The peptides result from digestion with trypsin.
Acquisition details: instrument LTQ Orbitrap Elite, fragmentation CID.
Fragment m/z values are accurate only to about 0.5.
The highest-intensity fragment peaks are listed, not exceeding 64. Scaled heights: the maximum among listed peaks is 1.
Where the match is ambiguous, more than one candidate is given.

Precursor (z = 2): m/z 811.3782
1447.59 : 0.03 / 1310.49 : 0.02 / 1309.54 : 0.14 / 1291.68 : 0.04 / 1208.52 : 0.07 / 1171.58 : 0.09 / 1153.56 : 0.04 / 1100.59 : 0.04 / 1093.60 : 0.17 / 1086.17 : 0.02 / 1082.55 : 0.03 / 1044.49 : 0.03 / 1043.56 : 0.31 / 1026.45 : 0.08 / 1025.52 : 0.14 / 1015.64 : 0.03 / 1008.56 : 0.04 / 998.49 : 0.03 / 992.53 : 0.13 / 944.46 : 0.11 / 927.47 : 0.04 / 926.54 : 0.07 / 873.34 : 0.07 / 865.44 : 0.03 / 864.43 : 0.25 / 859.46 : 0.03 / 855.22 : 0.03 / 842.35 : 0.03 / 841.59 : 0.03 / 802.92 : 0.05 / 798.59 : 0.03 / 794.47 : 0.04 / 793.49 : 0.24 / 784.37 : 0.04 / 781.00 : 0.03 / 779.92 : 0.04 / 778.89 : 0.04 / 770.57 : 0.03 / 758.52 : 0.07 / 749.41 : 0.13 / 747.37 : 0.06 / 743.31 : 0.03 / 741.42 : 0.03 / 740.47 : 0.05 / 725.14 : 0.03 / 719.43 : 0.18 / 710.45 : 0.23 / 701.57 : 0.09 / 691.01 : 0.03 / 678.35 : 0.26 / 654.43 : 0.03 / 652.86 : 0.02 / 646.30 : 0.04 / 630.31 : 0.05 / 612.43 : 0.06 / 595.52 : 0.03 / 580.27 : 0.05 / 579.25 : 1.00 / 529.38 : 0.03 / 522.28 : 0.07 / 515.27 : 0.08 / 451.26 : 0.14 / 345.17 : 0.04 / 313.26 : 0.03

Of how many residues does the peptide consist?
15 residues long.

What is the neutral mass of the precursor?
1620.742 Da, which is the difference m/z − 1.00728 multiplied by 2.

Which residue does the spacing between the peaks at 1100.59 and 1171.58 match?
That is a gap of 70.99, so it matches alanine (A) (residue mass 71.04).

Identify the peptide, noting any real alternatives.
AIQTDTQDAVGAM[Oxidation]ER
Match probability: 0.99

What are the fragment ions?
y5 579.25, b10 1043.56, y6 678.35, y8 864.43, y13-H2O++ 710.45, y13++ 719.43, y10 1093.60, y12 1309.54, y3 451.26, b10-H2O 1025.52, y7 749.41, y9 992.53, b9 944.46, b12 1171.58, b10-H2O 13C 1026.45, y11 1208.52, b8 873.34, b7 758.52, y4 522.28, b9-H2O 926.54, b6-H2O 612.43, b6 630.31, y5 13C 580.27, b7-H2O 740.47, b12-H2O 1153.56, y12-H2O 1291.68, b11 1100.59, a10 1015.64, b10 13C 1044.49, y8 13C 865.44, b11-H2O 1082.55, b3 313.26, b14 1447.59, b5 529.38, y12 13C 1310.49

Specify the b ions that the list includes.
b3, b5, b6, b7, b8, b9, b10, b11, b12 and b14.

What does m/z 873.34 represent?
m/z: 873.34 | Ion: b8 | Description: the first 8 residues (AIQTDTQD), charge 1+

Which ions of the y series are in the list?
y3, y4, y5, y6, y7, y8, y9, y10, y11, y12 and y13.

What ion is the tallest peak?
Identity of m/z 579.25: y5 - the last 5 residues (GAMER), charge 1+.